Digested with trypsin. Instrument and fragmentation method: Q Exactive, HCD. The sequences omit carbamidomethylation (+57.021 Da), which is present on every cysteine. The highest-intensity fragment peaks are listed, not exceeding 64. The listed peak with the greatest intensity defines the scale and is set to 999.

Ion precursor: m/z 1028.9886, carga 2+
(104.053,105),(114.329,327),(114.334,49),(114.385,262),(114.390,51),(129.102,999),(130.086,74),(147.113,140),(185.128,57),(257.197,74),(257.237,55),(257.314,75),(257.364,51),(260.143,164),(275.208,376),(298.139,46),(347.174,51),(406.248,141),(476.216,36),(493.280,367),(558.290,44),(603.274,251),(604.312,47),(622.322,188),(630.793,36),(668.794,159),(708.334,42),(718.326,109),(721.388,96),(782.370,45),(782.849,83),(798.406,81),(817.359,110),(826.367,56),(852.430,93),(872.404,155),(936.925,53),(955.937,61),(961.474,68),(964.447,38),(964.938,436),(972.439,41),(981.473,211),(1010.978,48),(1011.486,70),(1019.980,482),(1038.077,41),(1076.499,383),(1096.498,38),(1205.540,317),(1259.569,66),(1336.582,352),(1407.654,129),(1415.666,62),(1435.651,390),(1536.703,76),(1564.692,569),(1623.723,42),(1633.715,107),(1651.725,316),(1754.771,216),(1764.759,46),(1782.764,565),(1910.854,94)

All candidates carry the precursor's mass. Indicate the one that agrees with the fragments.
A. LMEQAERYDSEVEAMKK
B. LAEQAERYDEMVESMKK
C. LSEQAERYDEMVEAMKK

B (LAEQAERYDEMVESMKK).

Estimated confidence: 99%
Peaks accounted for: 104.053 is M immonium, 129.102 is y1-H2O, 130.086 is y1-NH3, 147.113 is y1, 185.128 is b2, 257.197 is y2-H2O, 260.143 is int MK, 275.208 is y2, 347.174 is int SMK, 406.248 is y3, 476.216 is int ESMK, 493.280 is y4, 603.274 is b10++, 604.312 is y5-H2O, 622.322 is y5, 668.794 is b11++, 708.334 is y11++, 718.326 is b12++, 721.388 is y6, 782.849 is b13++, 798.406 is b7, 817.359 is b14-H2O++, 826.367 is b14++, 852.430 is y7, 872.404 is y14++, 936.925 is y15++, 955.937 is b16++, 961.474 is b8, 964.447 is y8-NH3, 972.439 is y16++, 981.473 is y8, 1019.980 is precursor-H2O++, 1076.499 is b9, 1096.498 is y9, 1205.540 is b10, 1259.569 is y10, 1336.582 is b11, 1407.654 is a12, 1415.666 is y11, 1435.651 is b12, 1536.703 is a13, 1564.692 is b13, 1623.723 is a14, 1633.715 is b14-H2O, 1651.725 is b14, 1754.771 is a15, 1764.759 is b15-H2O, 1782.764 is b15, 1910.854 is b16